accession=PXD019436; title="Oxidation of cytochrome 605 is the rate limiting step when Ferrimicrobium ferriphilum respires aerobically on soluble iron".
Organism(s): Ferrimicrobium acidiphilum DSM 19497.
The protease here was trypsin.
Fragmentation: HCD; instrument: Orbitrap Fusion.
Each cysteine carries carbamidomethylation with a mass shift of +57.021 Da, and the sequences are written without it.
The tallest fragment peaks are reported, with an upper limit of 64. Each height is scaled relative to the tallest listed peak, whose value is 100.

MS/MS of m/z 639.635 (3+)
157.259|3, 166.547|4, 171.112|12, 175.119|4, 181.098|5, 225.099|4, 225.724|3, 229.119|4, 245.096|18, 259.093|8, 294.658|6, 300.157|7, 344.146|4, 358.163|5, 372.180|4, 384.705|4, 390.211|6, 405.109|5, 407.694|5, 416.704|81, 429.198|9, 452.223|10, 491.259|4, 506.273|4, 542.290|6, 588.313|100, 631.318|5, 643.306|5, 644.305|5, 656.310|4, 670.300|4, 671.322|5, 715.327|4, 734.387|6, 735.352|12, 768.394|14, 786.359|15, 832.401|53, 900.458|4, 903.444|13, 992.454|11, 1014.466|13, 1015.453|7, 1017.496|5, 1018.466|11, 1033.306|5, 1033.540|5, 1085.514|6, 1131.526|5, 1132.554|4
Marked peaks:
y1	175.119
y3	390.211
y4	491.259
y5	588.313
y5++	294.658
y6	735.352
y7	832.401
y7++	416.704
y8	903.444
y8++	452.223
y9	1018.466
y10	1131.526
b2	171.112
b3	300.157
b4	429.198
b5	542.290
b6	671.322
b7	786.359
b9	1014.466
b10	1085.514
y7-CH4SO++	384.705
y7-H2O++	407.694
internal VE	229.119
internal PM(ox)	245.096
internal EE	259.093
internal DLD	344.146
internal VEE	358.163
internal EEL	372.180
Call: AVEELEDLDAPM(ox)PTSQR
Match confidence: 99%
Other candidates: none found
Modifications: oxidation on M12 | Elemental formula: C79H129N21O32S | Share of listed intensity explained: 79% | Bond coverage: 14 of 16 | From protein: Glutamate decarboxylase (gadB, A0A0D8FW59) | Position in protein: 444-460 | Observed mass: 1915.883 Da | Residues the ladder does not order: A1-V2, S15-Q16